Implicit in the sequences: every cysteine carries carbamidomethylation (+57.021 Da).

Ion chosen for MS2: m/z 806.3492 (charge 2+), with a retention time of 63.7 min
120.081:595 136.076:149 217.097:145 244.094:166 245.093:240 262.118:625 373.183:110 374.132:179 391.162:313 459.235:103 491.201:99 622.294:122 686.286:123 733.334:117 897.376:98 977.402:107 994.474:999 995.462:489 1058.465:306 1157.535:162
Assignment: FNEYPFQYSGGM[+15.9949]R
Confidence: 90%
Mods: oxidation on M12
Chemical formula: C73H98N18O22S
Calculated monoisotopic mass: 1610.6824 Da
Share of listed intensity explained: 76%
Bonds covered: 4 of 12
From protein: Oligopeptide transport ATP-binding protein AmiE (amiE, P0A2U8)
Species: Streptococcus pneumoniae
Neutral mass: 1610.684 Da
What each peak is: y9-CH4SO at 994.474; b2 at 262.118; imm F at 120.081; b3 at 391.162; y9 at 1058.465; b2-NH3 at 245.093; b3-NH3 at 374.132; NE internal at 244.094; y10-CH4SO at 1157.535; imm Y at 136.076; y6 at 686.286; y6-CH4SO at 622.294

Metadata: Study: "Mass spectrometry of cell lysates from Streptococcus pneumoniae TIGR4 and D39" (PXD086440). Organisms in this study: Streptococcus pneumoniae TIGR4 and Streptococcus pneumoniae D39. Digestion was done with trypsin. Instrument: Q Exactive HF.